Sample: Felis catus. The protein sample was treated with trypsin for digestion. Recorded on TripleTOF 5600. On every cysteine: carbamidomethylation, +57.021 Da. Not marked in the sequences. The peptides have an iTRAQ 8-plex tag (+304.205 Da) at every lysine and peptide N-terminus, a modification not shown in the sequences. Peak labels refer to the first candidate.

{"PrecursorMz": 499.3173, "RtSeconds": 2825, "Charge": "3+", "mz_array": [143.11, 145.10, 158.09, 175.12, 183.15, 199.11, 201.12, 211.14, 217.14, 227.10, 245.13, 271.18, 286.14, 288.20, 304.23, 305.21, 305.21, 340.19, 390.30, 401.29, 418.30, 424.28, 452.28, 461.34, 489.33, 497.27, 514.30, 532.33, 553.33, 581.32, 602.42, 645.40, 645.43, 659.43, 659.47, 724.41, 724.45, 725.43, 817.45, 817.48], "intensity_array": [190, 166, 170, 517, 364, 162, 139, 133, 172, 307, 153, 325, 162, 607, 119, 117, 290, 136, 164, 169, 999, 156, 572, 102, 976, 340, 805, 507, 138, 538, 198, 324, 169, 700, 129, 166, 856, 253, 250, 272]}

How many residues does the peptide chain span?
Residue count: 11.

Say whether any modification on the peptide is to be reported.
Modifications to report: none.

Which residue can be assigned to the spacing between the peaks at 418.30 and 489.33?
Measured gap 71.03 versus residue mass 71.04: a match to alanine (A).

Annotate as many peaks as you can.
y1 at 175.12, y2 at 288.20, y4 at 514.30, y6 at 724.45, b1 at 418.30, b2 at 489.33, b3 at 602.42, b4 at 659.43, y1-NH3 at 158.09, y2-NH3 at 271.18, y4-NH3 at 497.27, a1 at 390.30, a2 at 461.34, internal-IP-CO at 183.15, internal-PE-CO at 199.11, internal-IP at 211.14, internal-PE at 227.10, internal-LPE at 340.19, whole tag at 305.21

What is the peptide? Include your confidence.
#1 LALGIPLPELR, near certain, 99%

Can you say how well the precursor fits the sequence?
The error is -9.3 ppm, given a calculated m/z of 499.3220.

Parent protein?
Dihydroorotase (CAD, A0ABI7X9Q7), residues 709 to 719.